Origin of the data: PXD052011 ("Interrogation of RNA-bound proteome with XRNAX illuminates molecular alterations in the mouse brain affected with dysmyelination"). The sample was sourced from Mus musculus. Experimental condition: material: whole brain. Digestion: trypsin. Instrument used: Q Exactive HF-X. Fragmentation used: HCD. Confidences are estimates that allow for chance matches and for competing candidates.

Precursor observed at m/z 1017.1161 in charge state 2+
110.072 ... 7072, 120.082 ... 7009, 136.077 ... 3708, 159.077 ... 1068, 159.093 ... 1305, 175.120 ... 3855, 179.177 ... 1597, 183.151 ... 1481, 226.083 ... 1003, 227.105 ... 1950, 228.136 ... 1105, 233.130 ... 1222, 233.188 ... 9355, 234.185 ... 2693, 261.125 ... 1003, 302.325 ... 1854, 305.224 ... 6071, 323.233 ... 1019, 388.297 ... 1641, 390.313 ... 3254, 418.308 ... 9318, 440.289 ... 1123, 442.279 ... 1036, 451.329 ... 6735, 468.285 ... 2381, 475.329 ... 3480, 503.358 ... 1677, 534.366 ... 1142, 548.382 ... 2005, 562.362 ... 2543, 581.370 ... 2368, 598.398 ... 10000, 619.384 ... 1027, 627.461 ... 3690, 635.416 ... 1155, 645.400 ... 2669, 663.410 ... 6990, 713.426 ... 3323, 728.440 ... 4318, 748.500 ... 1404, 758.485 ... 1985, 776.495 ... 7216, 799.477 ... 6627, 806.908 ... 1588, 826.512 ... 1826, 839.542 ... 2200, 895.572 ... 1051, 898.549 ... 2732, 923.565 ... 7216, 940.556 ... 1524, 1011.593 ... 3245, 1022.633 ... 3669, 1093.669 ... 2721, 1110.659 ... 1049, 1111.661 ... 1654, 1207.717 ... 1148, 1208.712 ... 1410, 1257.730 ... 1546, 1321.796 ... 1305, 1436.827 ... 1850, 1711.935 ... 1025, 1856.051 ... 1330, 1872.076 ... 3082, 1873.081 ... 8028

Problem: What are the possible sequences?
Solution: [TMTpro]-LGSTIFVANLDFK[TMTpro] - 0.99

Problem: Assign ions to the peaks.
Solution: 120.082: Imm-F | 228.136: internal-NL | 390.313: a1 | 418.308: b1 | 451.329: y1 | 475.329: b2 | 534.366: a3 | 562.362: b3 | 581.370: y2-NH3 | 598.398: y2 | 635.416: a4 | 645.400: b4-H2O | 663.410: b4 | 713.426: y3 | 748.500: a5 | 758.485: b5-H2O | 776.495: b5 | 826.512: y4 | 895.572: a6 | 923.565: b6 | 940.556: y5 | 1011.593: y6 | 1022.633: b7 | 1093.669: b8 | 1110.659: y7 | 1207.717: b9 | 1208.712: b9 isotope | 1257.730: y8

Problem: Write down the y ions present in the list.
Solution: y1, y2, y3, y4, y5, y6, y7 and y8.

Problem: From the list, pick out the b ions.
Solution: b1, b2, b3, b4, b5, b6, b7, b8 and b9.